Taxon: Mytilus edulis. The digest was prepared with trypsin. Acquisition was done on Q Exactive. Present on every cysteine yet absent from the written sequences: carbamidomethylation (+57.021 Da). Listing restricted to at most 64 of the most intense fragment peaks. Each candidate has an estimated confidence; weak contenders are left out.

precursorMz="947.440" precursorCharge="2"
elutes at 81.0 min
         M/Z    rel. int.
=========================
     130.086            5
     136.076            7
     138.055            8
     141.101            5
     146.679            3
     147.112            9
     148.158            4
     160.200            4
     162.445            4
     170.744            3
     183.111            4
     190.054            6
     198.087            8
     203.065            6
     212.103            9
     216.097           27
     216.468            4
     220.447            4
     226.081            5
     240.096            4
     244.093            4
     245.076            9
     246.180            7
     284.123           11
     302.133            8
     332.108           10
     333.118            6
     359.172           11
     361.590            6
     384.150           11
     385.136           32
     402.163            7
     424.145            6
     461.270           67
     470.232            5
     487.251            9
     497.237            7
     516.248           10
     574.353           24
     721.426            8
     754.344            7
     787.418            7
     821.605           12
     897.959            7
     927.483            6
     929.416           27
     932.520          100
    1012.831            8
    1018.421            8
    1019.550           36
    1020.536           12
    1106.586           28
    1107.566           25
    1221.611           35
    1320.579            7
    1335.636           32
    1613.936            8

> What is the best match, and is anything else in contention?
VSDEQNDSSPNFLSQVK
Estimated probability: 0.99

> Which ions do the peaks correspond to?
{"y1-17": 130.086, "y1": 147.112, "internal SQ-18": 198.087, "internal SD": 203.065, "internal PN": 212.103, "internal SQ": 216.097, "internal DE": 245.076, "y2": 246.180, "b3-18": 284.123, "b3": 302.133, "internal SDE": 332.108, "internal PNF": 359.172, "y4": 461.270, "y5": 574.353, "y6": 721.426, "y8": 932.520, "y9": 1019.550, "y10": 1106.586, "y11": 1221.611, "y12": 1335.636}

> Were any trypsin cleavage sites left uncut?
The peptide contains none.

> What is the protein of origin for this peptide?
Uncharacterized protein (MEDL_15367, A0A8S3QVE1), residues 131 to 147.

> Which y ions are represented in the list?
y1, y2, y4, y5, y6, y8, y9, y10, y11 and y12.